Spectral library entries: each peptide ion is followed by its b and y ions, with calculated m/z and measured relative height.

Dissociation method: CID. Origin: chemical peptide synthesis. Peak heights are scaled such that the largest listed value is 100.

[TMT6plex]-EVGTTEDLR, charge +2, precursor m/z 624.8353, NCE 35
288.203  68 y2
359.213  5 b1
403.230  3 y3
458.281  4 b2
515.303  3 b3
717.398  2 b5
734.368  1 y6
791.389  4 y7
846.441  5 b6
890.458  5 y8
961.468  100 b7
1074.552  3 b8

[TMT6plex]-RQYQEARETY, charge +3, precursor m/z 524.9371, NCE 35
182.081  27 y1
257.669  18 b2++
283.129  18 y2
339.200  9 b3++
386.271  18 b1
403.230  27 b4++
467.751  100 b5++
503.269  45 b6++
568.273  9 y4
581.320  9 b7++
639.310  91 y5
677.393  9 b3
768.352  55 y6
896.411  18 y7

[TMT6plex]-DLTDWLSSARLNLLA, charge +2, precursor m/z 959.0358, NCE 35
345.197  7 b1
430.266  2 y4
458.281  4 b2
472.780  1 y9++
543.350  1 y5
559.329  5 b3
674.356  100 b4
687.864  5 b10++
699.451  4 y6
730.399  2 y13++
744.406  5 b11++
770.488  11 y7
786.941  4 y14++
801.428  14 b12++
857.520  24 y8
860.435  12 b5
914.512  52 b14++
944.552  11 y9
973.519  7 b6
1057.636  9 y10
1060.551  4 b7
1147.583  3 b8
1218.620  1 b9
1243.716  44 y11
1358.743  5 y12
1374.721  1 b10
1459.790  6 y13
1487.806  1 b11
1572.874  6 y14

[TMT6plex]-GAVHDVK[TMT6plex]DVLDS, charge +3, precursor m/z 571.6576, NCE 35
297.682  36 b4++
355.195  100 b5++
404.729  29 b6++
457.297  43 b3
560.308  29 y8++
583.358  57 b7++
594.356  14 b4
628.838  7 y9++
640.872  50 b8++
690.406  43 b9++
746.948  29 b10++
905.514  14 y6
1004.583  7 y7
1119.609  7 y8

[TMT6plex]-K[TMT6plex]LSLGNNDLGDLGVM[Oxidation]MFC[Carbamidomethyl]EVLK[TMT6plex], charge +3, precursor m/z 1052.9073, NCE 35
376.276  54 y1
489.360  33 y2
587.428  8 b1
588.428  21 y3
593.371  8 b7++
650.885  79 b8++
651.827  4 y8++
700.512  8 b2
701.361  4 y9++
707.427  25 b9++
717.471  17 y4
729.871  4 y10++
735.938  17 b10++
786.414  12 y11++
787.544  8 b3
793.451  100 b11++
843.927  8 y12++
849.993  58 b12++
872.438  12 y13++
877.501  46 y5
878.504  54 b13++
900.628  12 b4
928.038  71 b14++
928.980  38 y14++
957.650  12 b5
986.493  4 y15++
1001.556  62 b15++
1024.570  79 y6
1043.515  25 y16++
1067.076  12 b16++
1071.693  8 b6
1129.047  4 y18++
1140.610  38 b17++
1155.610  33 y7
1185.736  8 b7
1220.626  17 b18++
1229.105  8 y20++
1285.147  17 b19++
1285.647  38 y21++
1300.763  12 b8
1302.646  50 y8
1334.681  50 b20++
1391.223  50 b21++
1401.714  8 y9
1413.847  12 b9
1458.736  42 y10
1470.868  8 b10
1571.820  12 y11
1585.895  12 b11
1698.979  8 b12
1743.868  8 y13
1756.000  8 b13
1855.069  4 b14
1856.952  8 y14

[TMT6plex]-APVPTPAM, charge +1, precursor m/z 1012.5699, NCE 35
301.207  10 b1
318.148  18 y3
398.260  11 b2
419.196  1 y4
497.328  100 b3
516.249  44 y5
594.381  2 b4
615.317  2 y6
695.429  76 b5
712.370  56 y7
863.519  31 b7

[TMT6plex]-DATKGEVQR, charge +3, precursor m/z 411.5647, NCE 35
175.119  19 y1
201.627  1 y3++
266.148  1 y4++
294.659  4 y5++
303.178  11 y2
323.192  3 b4++
345.197  30 b1
351.703  10 b5++
358.706  23 y6++
416.234  13 b2
444.749  27 y8++
465.758  8 b7++
517.282  75 b3
529.788  13 b8++
531.289  21 y4
588.310  100 y5
645.377  15 b4
716.405  3 y6

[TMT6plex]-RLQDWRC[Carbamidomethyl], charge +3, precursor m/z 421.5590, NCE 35
179.048  3 y1
193.639  3 b1++
250.181  1 b2++
261.118  1 y3++
314.211  4 b3++
318.632  2 y4++
335.150  15 y2
371.724  100 b4++
382.661  3 y5++
386.271  4 b1
439.203  2 y6++
464.764  5 b5++
499.355  9 b2
521.229  44 y3
627.414  1 b3
636.256  6 y4

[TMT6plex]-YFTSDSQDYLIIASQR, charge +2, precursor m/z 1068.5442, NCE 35
390.210  3 y3
393.234  16 b1
461.247  11 y4
540.302  18 b2
574.331  16 y5
641.350  15 b3
687.415  13 y6
728.382  8 b4
798.897  1 y14++
800.499  10 y7
843.409  100 b5
930.441  10 b6
963.562  91 y8
1058.499  6 b7
1078.589  9 y9
1173.526  67 b8
1206.648  6 y10
1293.680  96 y11
1336.589  15 b9
1408.707  10 y12
1449.674  20 b10
1495.739  16 y13
1562.758  18 b11
1596.786  16 y14
1675.842  13 b12
1743.855  22 y15
1746.879  5 b13
1833.911  1 b14
1961.969  4 b15

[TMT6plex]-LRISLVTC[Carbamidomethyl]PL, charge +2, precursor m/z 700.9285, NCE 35
229.155  25 y2
343.254  8 b1
389.185  11 y3
406.781  3 b5++
456.316  11 b6++
490.233  2 y4
499.355  7 b2
506.839  10 b7++
529.805  3 y9++
586.855  100 b8++
589.301  9 y5
612.439  3 b3
635.381  35 b9++
812.556  8 b5
911.624  33 b6
1012.672  23 b7
1058.603  5 y9
1172.702  29 b8

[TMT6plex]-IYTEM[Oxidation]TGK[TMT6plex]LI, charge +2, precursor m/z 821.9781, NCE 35
343.254  49 b1
506.318  36 b2
602.444  8 y3
607.365  18 b3
650.855  2 y9++
659.465  33 y4
699.889  65 b8++
736.408  44 b4
756.431  100 b9++
760.513  23 y5
883.443  8 b5
907.548  19 y6
984.491  9 b6
1036.591  10 y7
1041.512  3 b7
1137.639  20 y8
1300.702  42 y9

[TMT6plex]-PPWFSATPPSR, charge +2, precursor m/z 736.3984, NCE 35
327.223  4 b1
358.190  2 y7++
359.204  6 y3
424.276  6 b2
456.257  42 y4
524.764  2 y9++
557.304  14 y5
573.291  5 y10++
610.355  20 b3
628.341  10 y6
715.373  43 y7
757.423  25 b4
844.456  15 b5
862.442  24 y8
915.493  33 b6
1016.540  100 b7
1048.521  11 y9
1113.593  3 b8
1145.574  74 y10
1297.678  17 b10

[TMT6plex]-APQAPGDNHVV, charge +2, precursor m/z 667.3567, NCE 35
301.207  10 b1
354.214  2 y3
468.257  5 y4
517.257  2 y10++
526.319  5 b3
559.283  100 b9++
597.356  28 b4
608.817  94 b10++
640.305  1 y6
737.358  13 y7
751.430  1 b6
808.395  3 y8
866.457  20 b7
980.500  18 b8
1033.506  11 y10
1117.559  2 b9

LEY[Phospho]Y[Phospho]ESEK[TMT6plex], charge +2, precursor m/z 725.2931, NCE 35
243.134  8 b2
361.200  1 y4++
376.276  86 y1
482.715  1 y5++
486.164  39 b3
505.318  42 y2
592.350  100 y3
604.230  49 y6++
668.751  21 y7++
721.393  2 y4
729.193  4 b4
858.236  33 b5
945.268  11 b6
964.423  29 y5
1074.310  15 b7
1207.452  30 y6